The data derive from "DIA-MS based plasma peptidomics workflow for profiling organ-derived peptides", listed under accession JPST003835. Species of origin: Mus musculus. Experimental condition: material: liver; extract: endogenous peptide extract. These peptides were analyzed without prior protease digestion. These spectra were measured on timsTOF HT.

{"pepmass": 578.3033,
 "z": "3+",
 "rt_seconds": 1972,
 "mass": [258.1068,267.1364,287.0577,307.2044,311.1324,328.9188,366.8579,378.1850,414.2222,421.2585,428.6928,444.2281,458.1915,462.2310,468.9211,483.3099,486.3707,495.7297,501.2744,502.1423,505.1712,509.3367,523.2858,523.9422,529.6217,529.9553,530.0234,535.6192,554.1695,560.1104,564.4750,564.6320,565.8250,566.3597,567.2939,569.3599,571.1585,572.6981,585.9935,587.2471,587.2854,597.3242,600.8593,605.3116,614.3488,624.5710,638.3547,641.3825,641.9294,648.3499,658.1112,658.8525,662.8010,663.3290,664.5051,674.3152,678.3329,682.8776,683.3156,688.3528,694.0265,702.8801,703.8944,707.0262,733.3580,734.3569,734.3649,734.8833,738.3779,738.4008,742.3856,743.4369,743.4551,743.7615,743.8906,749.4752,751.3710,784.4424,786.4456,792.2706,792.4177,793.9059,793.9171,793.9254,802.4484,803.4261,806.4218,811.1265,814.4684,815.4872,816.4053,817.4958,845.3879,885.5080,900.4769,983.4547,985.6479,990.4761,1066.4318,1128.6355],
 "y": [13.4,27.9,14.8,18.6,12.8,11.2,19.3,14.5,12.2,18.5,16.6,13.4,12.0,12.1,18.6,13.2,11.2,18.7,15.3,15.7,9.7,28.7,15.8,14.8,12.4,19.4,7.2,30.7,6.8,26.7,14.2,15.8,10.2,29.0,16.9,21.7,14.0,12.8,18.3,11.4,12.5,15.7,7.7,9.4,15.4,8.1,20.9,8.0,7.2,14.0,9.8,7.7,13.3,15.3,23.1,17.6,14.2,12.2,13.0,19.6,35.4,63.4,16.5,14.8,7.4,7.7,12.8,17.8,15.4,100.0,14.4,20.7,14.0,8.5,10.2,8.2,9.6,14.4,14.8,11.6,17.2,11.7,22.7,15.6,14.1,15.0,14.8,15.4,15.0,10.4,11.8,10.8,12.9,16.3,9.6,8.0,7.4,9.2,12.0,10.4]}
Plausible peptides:
1. QEAELEKLKM[+15.9949]AAKPM	low
2. QEAELEKLKMAAKPM[+15.9949]	low
The peaks do not settle the modification site.
Peaks accounted for, assuming the first:
* 258.1068 = b2
* 311.1324 = b3-H2O
* 458.1915 = b4
* 468.9211 = y12^3+
* 535.6192 = y14^3+
* 638.3547 = y11^2+
* 702.8801 = y12^2+
* 734.8833 = b13-H2O^2+
* 738.4008 = y13^2+
* 743.8906 = b13^2+
* 792.4177 = y7
* 793.9171 = y14-H2O^2+